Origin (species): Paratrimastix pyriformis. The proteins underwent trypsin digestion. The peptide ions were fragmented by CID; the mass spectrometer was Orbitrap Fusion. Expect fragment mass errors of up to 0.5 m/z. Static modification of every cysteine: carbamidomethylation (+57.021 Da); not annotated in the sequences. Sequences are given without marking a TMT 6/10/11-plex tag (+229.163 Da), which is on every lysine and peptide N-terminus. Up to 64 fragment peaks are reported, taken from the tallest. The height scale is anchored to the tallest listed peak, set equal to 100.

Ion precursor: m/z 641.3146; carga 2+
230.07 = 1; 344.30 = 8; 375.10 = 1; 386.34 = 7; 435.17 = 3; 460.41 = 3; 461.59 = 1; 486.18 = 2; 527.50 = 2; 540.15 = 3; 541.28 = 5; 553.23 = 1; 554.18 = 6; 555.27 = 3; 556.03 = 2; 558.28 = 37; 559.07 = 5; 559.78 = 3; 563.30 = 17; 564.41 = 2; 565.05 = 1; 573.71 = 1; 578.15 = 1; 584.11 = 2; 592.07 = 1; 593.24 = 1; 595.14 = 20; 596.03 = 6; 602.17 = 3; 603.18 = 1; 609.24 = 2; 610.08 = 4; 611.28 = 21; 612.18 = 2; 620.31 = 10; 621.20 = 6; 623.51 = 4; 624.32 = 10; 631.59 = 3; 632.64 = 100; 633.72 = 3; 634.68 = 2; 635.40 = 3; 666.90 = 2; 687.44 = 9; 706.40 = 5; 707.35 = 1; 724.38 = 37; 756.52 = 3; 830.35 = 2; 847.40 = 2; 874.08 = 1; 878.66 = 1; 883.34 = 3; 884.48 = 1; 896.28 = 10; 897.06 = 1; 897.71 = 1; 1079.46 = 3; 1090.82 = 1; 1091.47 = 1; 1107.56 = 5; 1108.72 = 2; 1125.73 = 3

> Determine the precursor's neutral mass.
1280.615 Da; that is (m/z − 1.00728) times 2.

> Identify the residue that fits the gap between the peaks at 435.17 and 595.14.
The gap comes to 159.97. The residue that fits is cysteine (C) with carbamidomethylation, residue mass 160.03.

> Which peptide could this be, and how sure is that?
1. RGDECPYR | 99%

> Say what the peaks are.
435.17 is y3+, 595.14 is y4+, 724.38 is y5+, 896.28 is y7+, 386.34 is b1+, 558.28 is b3+, 687.44 is b4+, 847.40 is b5+, 1107.56 is b7+, 706.40 is y5-H2O+, 541.28 is b3-NH3+, 632.64 is prec-H2O++, 596.03 is y4+ M+1, 1108.72 is b7+ M+1

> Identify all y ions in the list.
y3, y4, y5 and y7.